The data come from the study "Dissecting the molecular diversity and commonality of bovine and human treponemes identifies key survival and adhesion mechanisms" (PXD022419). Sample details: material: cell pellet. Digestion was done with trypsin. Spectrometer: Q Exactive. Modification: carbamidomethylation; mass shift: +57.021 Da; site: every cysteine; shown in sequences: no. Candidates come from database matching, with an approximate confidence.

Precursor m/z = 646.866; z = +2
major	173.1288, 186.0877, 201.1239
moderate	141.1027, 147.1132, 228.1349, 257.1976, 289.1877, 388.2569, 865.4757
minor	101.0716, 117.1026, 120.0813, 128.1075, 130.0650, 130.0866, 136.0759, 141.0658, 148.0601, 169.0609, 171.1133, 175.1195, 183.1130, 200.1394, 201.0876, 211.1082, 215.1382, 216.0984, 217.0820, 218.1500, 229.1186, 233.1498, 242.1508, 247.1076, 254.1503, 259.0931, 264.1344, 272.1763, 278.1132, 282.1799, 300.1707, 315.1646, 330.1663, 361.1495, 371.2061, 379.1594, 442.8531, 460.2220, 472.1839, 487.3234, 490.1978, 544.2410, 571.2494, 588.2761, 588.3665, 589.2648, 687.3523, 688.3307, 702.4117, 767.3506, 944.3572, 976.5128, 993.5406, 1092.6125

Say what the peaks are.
[(101.0716, "Q immonium"), (130.0866, "y1-NH3"), (136.0759, "Y immonium"), (147.1132, "y1"), (171.1133, "int(VA)"), (173.1288, "a2"), (183.1130, "b2-H2O"), (200.1394, "y2-H2O"), (201.1239, "b2"), (216.0984, "int(NT)"), (218.1500, "y2"), (228.1349, "int(VQ)"), (242.1508, "int(VAA)"), (278.1132, "int(YN)"), (282.1799, "b3-H2O"), (289.1877, "y3"), (315.1646, "int(NTV)"), (361.1495, "int(YNT-H2O)"), (379.1594, "int(YNT)"), (388.2569, "y4"), (487.3234, "y5"), (588.3665, "y6"), (687.3523, "b6-H2O"), (688.3307, "b6-NH3"), (702.4117, "y7"), (865.4757, "y8"), (976.5128, "y9-NH3"), (993.5406, "y9"), (1092.6125, "y10")]

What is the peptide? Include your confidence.
SIVQYNTVVAAK (prob. 0.99)

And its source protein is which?
Sporulation and cell division repeat protein (FUT82_16895, A0A0B7GXV9, Treponema phagedenis), residues 217 to 228.